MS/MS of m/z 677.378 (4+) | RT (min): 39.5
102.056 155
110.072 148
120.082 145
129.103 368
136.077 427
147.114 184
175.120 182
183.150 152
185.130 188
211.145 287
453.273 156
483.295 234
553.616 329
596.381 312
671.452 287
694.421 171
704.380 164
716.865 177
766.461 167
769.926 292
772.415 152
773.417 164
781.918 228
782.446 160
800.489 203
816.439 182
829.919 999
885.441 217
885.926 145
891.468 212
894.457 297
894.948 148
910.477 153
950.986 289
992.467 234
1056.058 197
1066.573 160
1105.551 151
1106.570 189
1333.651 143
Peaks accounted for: 175.120 y1 | 992.467 y9 | 1105.551 y10 | 1333.651 y12 | 716.865 y13^2+ | 829.919 y15^2+ | 553.616 y15^3+ | 894.457 y16^2+ | 950.986 y17^2+ | 1056.058 y19^2+ | 704.380 y19^3+ | 185.130 b2 | 596.381 b7 | 885.441 y16-H2O^2+ | 885.926 y16-NH3^2+ | 183.150 internal-PI-CO | 211.145 internal-PI | 453.273 internal-PIIE | 102.056 imm. E
Ranked matches:
* IAAAGLVPIIEPEVDILSADKAESER, probability 90%
Elemental formula: C119H200N30O41 | Matched intensity: 52% | Bond coverage: 10 of 25 | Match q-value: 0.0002 | From protein: fructose-bisphosphate aldolase (DEACI_0562, A0A8S0WYF7) | Protein positions: 177-202 | Species: Acididesulfobacillus acetoxydans

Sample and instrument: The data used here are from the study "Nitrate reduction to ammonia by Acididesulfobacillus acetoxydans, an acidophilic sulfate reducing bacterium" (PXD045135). Sample origin: Acididesulfobacillus acetoxydans. The sample: strain: DSM 29876; material: cells; medium: anoxic basal medium with glycerol and yeast extract; time: mid-exponential phase; treatment: nitrate as electron acceptor (20 mM nitrate). Protease for the digest: trypsin. Instrument used: Orbitrap Exploris 480. Fragmentation used: HCD.